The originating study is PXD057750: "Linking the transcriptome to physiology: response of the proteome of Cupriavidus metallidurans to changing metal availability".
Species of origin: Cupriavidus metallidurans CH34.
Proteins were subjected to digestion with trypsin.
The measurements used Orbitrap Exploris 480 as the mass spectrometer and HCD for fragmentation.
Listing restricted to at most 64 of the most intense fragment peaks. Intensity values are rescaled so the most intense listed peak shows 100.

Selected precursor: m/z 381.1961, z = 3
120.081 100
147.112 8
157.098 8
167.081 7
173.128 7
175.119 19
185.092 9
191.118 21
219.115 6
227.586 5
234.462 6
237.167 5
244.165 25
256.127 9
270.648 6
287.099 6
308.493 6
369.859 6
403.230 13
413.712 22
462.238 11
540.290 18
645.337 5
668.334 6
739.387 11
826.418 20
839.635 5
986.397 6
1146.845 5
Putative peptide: FAPSAQHIDR (99%)
Modifications: none | Molecular formula: C50H76N16O15 | Precursor error: -1.0 ppm | Matched intensity: 75% | Cleavages seen: 6 of 9 | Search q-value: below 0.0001 | Taxon: Cupriavidus metallidurans | Neutral mass: 1140.566 Da
Labelled peaks:
120.081 100 immonium F
147.112 8 unassigned
157.098 8 internal-PS-CO
167.081 7 internal-PS-H2O
173.128 7 unassigned
175.119 19 y1+
185.092 9 internal-PS
191.118 21 a2+
219.115 6 b2+
227.586 5 unassigned
234.462 6 unassigned
237.167 5 unassigned
244.165 25 unassigned
256.127 9 internal-APS
270.648 6 y4++
287.099 6 unassigned
308.493 6 y8+++
369.859 6 unassigned
403.230 13 y3+
413.712 22 y7++
462.238 11 y8++
540.290 18 y4+
645.337 5 unassigned
668.334 6 unassigned
739.387 11 y6+
826.418 20 y7+
839.635 5 unassigned
986.397 6 unassigned
1146.845 5 unassigned